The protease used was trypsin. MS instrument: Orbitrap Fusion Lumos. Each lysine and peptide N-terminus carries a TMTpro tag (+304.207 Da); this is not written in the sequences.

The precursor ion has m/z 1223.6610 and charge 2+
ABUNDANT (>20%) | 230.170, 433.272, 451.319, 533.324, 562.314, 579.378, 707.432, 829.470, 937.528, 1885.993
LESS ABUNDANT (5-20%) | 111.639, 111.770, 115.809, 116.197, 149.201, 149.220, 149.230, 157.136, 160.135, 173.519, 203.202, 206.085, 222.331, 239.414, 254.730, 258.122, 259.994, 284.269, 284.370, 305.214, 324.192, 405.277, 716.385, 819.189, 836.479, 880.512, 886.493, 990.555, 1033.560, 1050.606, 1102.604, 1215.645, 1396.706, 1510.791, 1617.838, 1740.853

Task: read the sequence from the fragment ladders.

The precursor ion (m/z 1223.6610, charge 2+) has a neutral mass of 2445.307 Da.

y-ion series, C-terminus onward, starting at 19.018 (water plus a proton):
y1 451.319: +432.301 = K(+304.21)
y2 579.378: +128.059 = Q
y3 707.432: +128.054 = Q
y4 836.479: +129.047 = E
y5 937.528: +101.049 = T
y6 1050.606: +113.078 = L/I
y(n) 1617.838: +567.232 = an unassigned stretch
From the last y ion to the intact peptide (MH+): 828.48 = an unassigned stretch

Reading from the N-terminal end, the b series starts at a proton (1.007):
b1 433.272: +432.265 = Q with the terminal +304.21
b2 562.314: +129.042 = E
b4 716.385: +154.071 = a gap that could be G + P
b5 829.470: +113.085 = L/I
b6 886.493: +57.023 = G
b7 1033.560: +147.067 = F
b(n) 1396.706: +363.146 = an unassigned stretch

Sequence with mass gaps: QE(154.071 Da)LGF(363.146 Da)LTEQQK. L stands for leucine or isoleucine, which have the same mass.

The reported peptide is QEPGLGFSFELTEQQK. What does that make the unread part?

Gap 154.071 -> PG (154.074)
Gap 363.146 -> SFE (363.143)
The whole peptide comes to 2445.304 Da, against 2445.307 measured.

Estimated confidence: near certain
Labelled peaks:
m/z 451.319: y1
m/z 579.378: y2
m/z 707.432: y3
m/z 836.479: y4
m/z 937.528: y5
m/z 1050.606: y6
m/z 1617.838: y11
m/z 433.272: b1
m/z 562.314: b2
m/z 716.385: b4
m/z 829.470: b5
m/z 886.493: b6
m/z 1033.560: b7
m/z 1396.706: b10
m/z 405.277: a1
m/z 305.214: tag ion